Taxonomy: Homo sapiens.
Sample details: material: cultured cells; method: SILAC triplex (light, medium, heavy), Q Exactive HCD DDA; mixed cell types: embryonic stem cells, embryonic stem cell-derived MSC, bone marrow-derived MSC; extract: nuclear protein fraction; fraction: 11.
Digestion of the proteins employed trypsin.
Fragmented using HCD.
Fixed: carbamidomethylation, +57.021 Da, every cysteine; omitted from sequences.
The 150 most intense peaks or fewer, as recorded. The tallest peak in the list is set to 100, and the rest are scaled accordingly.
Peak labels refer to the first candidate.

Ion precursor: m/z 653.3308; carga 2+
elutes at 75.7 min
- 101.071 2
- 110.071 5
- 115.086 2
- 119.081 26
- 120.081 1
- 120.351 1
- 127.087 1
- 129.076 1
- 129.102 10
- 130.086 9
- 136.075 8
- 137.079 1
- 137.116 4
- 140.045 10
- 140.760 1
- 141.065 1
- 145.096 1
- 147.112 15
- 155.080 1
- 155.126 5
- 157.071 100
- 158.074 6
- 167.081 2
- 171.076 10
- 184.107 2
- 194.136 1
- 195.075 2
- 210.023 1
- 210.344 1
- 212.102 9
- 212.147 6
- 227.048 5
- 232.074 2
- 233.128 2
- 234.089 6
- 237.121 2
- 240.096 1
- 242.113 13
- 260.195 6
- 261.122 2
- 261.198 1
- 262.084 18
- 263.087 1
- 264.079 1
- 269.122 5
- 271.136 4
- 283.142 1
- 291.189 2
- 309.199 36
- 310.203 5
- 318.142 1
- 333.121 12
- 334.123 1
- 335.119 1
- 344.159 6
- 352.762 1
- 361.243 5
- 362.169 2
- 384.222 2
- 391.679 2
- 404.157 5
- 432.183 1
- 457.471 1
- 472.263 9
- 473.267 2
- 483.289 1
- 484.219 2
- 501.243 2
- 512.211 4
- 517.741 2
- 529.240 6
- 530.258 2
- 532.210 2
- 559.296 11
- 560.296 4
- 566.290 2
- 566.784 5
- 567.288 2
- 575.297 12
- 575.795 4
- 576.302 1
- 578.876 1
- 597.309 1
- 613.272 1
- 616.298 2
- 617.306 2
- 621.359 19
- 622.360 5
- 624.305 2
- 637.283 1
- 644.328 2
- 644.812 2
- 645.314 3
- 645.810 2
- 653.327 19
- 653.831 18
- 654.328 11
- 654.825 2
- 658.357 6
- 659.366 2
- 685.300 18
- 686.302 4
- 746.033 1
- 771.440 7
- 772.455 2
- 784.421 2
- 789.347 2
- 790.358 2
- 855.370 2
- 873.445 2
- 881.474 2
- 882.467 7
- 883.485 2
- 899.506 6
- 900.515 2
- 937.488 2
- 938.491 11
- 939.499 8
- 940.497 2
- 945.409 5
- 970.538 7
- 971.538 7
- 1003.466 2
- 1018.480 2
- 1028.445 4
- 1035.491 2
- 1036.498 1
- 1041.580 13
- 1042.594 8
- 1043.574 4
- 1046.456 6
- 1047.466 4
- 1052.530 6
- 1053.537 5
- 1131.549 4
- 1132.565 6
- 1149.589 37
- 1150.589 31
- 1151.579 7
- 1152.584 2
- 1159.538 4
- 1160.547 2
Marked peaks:
- y1-H2O, 129.102
- y1-NH3, 130.086
- immonium Y, 136.075
- immonium Y isotope, 137.079
- y1, 147.112
- y2, 260.195
- y2 isotope, 261.198
- PNG internal, 269.122
- GPY internal, 318.142
- PYT-H2O internal, 344.159
- y3, 361.243
- PYT internal, 362.169
- NGPY internal, 432.183
- PNGPY internal, 529.240
- y10-H2O 2+, 566.290
- y10-NH3 2+, 566.784
- y10-NH3 2+ isotope, 567.288
- y10 2+, 575.297
- y10 2+ isotope, 575.795
- y10 2+ 2nd isotope, 576.302
- y5, 621.359
- y5 isotope, 622.360
- p-NH3 2+, 644.812
- p-NH3 2+ isotope, 645.314
- p 2+, 653.327
- p 2+ isotope, 653.831
- p 2+ 2nd isotope, 654.328
- p 2+ 3rd isotope, 654.825
- y6, 784.421
- y7, 881.474
- y8, 938.491
- y8 isotope, 939.499
- y8 2nd isotope, 940.497
- b8, 945.409
- b9-H2O, 1028.445
- b9, 1046.456
- b9 isotope, 1047.466
- y9, 1052.530
- y9 isotope, 1053.537
- a10, 1131.549
- y10-NH3, 1132.565
- y10, 1149.589
- y10 isotope, 1150.589
- b10, 1159.538
- b10 isotope, 1160.547
Best candidate: (ac)-NPNGPYPYTLK
Confidence in the match: 0.90
Not ruled out: none close
Elemental formula: C61H88N14O18; Monoisotopic mass: 1304.6401 Da; Protein match: Heterogeneous nuclear ribonucleoprotein L (HNRNPL, P14866); Protein positions: 569-579; Precursor neutral mass: 1304.647 Da; Order not shown by the fragments: P7-Y8